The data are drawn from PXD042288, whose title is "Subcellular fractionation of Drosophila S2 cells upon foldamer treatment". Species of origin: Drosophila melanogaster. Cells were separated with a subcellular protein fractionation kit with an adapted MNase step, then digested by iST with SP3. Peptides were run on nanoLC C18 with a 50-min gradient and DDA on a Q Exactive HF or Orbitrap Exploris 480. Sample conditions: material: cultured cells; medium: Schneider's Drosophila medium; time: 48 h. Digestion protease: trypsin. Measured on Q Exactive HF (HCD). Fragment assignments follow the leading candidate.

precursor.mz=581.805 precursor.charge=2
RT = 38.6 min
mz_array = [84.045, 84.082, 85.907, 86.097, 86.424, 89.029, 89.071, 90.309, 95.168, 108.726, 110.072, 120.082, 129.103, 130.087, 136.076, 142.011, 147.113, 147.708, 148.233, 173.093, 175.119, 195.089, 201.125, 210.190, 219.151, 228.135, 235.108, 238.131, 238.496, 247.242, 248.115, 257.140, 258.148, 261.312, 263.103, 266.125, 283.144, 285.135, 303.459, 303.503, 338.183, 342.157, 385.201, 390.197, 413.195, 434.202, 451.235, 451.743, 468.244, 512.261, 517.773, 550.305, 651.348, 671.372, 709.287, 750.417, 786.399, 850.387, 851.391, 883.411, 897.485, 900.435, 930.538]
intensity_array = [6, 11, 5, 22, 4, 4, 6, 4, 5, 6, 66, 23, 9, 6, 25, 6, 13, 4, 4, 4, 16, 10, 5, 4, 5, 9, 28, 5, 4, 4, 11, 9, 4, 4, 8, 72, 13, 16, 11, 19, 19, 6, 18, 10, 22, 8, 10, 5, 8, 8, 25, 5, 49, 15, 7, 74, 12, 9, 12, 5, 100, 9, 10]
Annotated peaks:
ion	m/z
y1 +R	175.12
y3 +FE	451.24
y4 +V	550.31
y5 +T	651.35
y6 +V	750.42
y7 +F	897.49
y8^2 +H	517.77
b3 +AGH	266.13
b4 +F	413.20
b5 +V	512.26
y3-NH3	434.20
b3-H2O	248.12
a3	238.13
a4	385.20
int GH	195.09
int VT	201.13
int HF-CO	257.14
int HF	285.14
int GHF	342.16
immonium E-H2O	84.05
immonium H	110.07
immonium F	120.08
Assignment: AGHFVTVFER (high)
Chemical formula: C54H79N15O14
Calculated monoisotopic mass: 1161.5931 Da
Explained intensity: 60%
Order taken from the database: A1-G2, F8-E9